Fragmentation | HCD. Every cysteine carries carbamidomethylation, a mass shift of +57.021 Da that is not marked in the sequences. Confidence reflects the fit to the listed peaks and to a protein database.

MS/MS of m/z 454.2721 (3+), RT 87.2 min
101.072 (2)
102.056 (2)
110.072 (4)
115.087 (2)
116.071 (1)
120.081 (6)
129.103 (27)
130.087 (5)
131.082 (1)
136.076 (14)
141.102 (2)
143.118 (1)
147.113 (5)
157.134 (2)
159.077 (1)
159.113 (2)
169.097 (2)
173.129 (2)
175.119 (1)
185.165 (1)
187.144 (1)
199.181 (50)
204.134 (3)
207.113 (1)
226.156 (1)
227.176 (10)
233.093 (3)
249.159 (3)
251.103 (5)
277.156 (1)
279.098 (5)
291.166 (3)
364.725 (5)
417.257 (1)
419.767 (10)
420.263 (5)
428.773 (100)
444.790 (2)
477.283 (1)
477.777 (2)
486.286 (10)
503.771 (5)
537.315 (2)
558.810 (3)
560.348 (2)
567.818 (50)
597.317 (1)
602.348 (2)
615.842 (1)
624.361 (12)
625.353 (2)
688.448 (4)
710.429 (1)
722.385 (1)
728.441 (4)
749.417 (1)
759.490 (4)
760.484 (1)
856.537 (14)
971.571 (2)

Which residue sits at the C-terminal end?
Lysine, i.e. K.

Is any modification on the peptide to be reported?
Nope.

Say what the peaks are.
mz,ion
147.113,y1
204.134,y2
291.166,y3
560.348,y5
688.448,y6
759.490,y7
856.537,y8
428.773,y8^2
971.571,y9
486.286,y9^2
567.818,y10^2
624.361,y11^2
227.176,b2
129.103,y1-18
130.087,y1-17
419.767,y8-18^2
420.263,y8-17^2
477.283,y9-18^2
477.777,y9-17^2
558.810,y10-18^2
615.842,y11-17^2
199.181,a2
141.102,internal-PA-28
169.097,internal-PA
249.159,internal-IY-28
251.103,internal-YD-28
277.156,internal-IY
279.098,internal-YD
136.076,imm Y

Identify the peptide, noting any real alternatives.
LIYDPAKRISGK
Certainty: 99%

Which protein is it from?
Cyclin-dependent kinase 1 (CDK1, P06493), residues 268 to 279.

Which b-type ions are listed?
b2.

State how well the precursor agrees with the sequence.
The mass error is +5.2 ppm, as the calculated m/z is 454.2698.

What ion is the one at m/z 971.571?
The peak at m/z 971.571 belongs to y9, i.e. the last 9 residues (DPAKRISGK), charge 1+.